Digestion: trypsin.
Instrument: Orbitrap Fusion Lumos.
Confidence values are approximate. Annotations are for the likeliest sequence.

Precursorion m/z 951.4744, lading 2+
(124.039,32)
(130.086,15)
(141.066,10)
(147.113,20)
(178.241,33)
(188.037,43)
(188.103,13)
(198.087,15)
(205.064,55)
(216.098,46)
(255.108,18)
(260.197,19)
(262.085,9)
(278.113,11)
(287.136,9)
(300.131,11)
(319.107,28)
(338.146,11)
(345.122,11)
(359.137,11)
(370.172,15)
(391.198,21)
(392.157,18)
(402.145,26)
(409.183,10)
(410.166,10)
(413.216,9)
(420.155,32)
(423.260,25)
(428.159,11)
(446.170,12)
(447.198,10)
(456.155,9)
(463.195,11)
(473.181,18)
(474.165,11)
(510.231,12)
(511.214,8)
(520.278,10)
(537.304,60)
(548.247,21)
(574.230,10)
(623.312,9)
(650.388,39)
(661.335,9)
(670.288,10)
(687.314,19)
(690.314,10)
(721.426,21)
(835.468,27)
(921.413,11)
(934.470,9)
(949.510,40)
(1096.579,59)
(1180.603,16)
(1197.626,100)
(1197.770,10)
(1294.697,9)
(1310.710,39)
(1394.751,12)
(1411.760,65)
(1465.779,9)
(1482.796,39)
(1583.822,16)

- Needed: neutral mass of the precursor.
  The m/z less the proton mass (1.00728), all multiplied by 2, is 1900.934 Da.

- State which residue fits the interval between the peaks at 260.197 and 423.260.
  Taking the difference yields 163.063, in agreement with tyrosine (Y), residue mass 163.063.

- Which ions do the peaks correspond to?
  y(1) +K 147.113, y(2) +L 260.197, y(3) +Y 423.260, y(4) +N 537.304, y(5) +L 650.388, y(6) +A 721.426, y(7) +N 835.468, y(8) +N 949.510, y(9) +F 1096.579, y(10) +T 1197.626, y(11) +L 1310.710, y(12) +T 1411.760, y(13) +A 1482.796, b(2) +GM[+15.9949] 205.064, b(3) +N 319.107, b(4) +T 420.155, y(1)-NH3 130.086, y(4)-NH3 520.278, y(10)-NH3 1180.603, y(13)-NH3 1465.779, b(2)-CH4SO 141.066, b(3)-CH4SO 255.108, b(4)-H2O 402.145, b(5)-H2O 473.181, b(5)-NH3 474.165, b(6)-H2O 574.230, b(7)-H2O 687.314, a(4) 392.157, internal-NT-CO 188.103, internal-NT-H2O 198.087, internal-NT 216.098, internal-M[+15.9949]N 262.085, internal-NY 278.113, internal-NTA 287.136, internal-NNA 300.131, internal-LNY 391.198, internal-NNAL 413.216, internal-FNNA 447.198

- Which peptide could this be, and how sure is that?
  GM[+15.9949]NTATLTFNNALNYLK 99%

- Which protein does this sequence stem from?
  DNA-binding protein (CTI16_05015, A0AAJ3RKI0), residues 235 to 251; the same sequence is also encoded elsewhere (other genes: 1).

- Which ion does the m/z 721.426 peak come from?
  At m/z 721.426 the ion is y(6), which denotes the last 6 residues (ALNYLK), charge 1+.

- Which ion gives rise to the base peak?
  m/z 1197.626 represents y(10), namely the last 10 residues (TFNNALNYLK), charge 1+.